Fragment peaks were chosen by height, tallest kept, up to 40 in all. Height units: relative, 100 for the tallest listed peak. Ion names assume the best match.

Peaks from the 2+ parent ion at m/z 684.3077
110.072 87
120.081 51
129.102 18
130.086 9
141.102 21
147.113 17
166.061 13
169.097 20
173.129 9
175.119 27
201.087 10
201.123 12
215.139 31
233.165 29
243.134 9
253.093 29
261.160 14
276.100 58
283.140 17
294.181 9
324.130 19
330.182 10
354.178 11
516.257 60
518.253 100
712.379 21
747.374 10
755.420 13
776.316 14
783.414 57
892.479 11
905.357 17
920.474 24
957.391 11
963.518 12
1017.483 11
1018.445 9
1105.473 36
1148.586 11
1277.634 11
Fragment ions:
mz,ion
276.100,y2
957.391,y8
243.134,b2
215.139,a2
283.140,int. PAN
354.178,int. PANA
110.072,imm H
Candidates:
1. ELPANAVEMHPC[Carbamidomethyl]	40%
Measured neutral mass: 1366.601 Da

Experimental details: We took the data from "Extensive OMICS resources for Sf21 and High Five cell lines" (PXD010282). Organisms in this study: Spodoptera frugiperda and Trichoplusia ni. Sample details: strain: Sf21; material: cells; extract: tryptic peptides, high pH reversed-phase prefractionated; method: MaxQuant Andromeda peak list, HCD FTMS. The peptides come from proteins digested with trypsin. Multiply charged fragments may be listed at their singly charged m/z, since the data were charge-deconvoluted.